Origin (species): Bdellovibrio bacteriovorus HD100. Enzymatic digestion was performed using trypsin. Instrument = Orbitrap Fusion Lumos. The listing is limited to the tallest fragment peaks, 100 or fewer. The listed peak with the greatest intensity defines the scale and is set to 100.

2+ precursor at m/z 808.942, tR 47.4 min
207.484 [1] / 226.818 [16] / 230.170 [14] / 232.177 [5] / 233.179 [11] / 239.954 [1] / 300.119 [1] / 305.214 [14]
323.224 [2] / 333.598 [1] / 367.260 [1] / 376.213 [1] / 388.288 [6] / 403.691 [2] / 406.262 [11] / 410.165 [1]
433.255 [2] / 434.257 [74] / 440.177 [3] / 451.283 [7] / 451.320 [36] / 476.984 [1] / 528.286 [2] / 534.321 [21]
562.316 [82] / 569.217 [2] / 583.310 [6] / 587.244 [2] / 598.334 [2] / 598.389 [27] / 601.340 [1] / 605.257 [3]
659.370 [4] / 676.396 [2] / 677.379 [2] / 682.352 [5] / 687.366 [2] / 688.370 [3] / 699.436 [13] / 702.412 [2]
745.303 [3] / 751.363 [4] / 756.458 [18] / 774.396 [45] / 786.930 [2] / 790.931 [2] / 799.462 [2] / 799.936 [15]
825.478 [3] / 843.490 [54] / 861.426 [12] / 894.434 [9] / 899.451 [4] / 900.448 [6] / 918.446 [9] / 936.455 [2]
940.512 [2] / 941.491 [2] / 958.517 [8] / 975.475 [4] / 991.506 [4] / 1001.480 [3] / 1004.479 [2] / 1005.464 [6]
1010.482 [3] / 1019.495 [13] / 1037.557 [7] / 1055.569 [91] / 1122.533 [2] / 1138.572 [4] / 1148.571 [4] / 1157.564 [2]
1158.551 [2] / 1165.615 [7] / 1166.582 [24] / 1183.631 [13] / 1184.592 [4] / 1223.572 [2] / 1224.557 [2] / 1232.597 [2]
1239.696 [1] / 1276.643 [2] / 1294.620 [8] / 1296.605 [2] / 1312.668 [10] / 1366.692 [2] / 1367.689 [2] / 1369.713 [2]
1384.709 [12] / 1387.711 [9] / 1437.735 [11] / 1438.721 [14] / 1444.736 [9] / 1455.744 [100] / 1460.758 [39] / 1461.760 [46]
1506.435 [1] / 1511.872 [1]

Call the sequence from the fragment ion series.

Neutral mass 1615.869 Da (precursor m/z 808.942, 2+).

y series, read from the C-terminus, starting from water plus a proton (19.018):
y1 451.320: +432.302 = K(+304.21)
y2 598.389: +147.069 = F
y3 699.436: +101.047 = T
y4 756.458: +57.022 = G
y5 843.490: +87.032 = S
y6 958.517: +115.027 = D
y7 1055.569: +97.052 = P
y8 1183.631: +128.062 = Q
Remainder from the last y ion to MH+: 433.25 = E with the terminal +304.21

With a proton (1.007) as the starting point, the b ladder from the N-terminus reads:
b1 434.257: +433.250 = E with the terminal +304.21
b2 562.316: +128.059 = Q
b3 659.370: +97.054 = P
b4 774.396: +115.026 = D
b5 861.426: +87.030 = S
b6 918.446: +57.020 = G
b7 1019.495: +101.049 = T
End of the b ladder to MH+ - H2O: 579.37 = perhaps F + K(+304.21) (order unknown)

The peptide assignment is [+304.2071]-EQPDSGTFK[+304.2071], for which the calculated mass is 1615.870 Da.

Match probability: 0.99
Marked peaks:
- internal-PDS, 300.119
- intact tag, 305.214
- a(1)+, 406.262
- b(1)+, 434.257
- y(1)+, 451.320
- y(7)++, 528.286
- a(2)+, 534.321
- b(2)+, 562.316
- y(8)-H2O++, 583.310
- y(2)+, 598.389
- internal-PDSGTF, 605.257
- b(3)+, 659.370
- y(3)+, 699.436
- y(4)+, 756.458
- b(4)+, 774.396
- precursor-H2O++, 799.936
- y(5)-H2O+, 825.478
- y(5)+, 843.490
- b(5)+, 861.426
- b(6)+, 918.446
- y(6)-H2O+, 940.512
- y(6)-NH3+, 941.491
- y(6)+, 958.517
- a(7)+, 991.506
- b(7)-H2O+, 1001.480
- b(7)+, 1019.495
- y(7)-H2O+, 1037.557
- y(7)+, 1055.569
- y(8)-H2O+, 1165.615
- y(8)+, 1183.631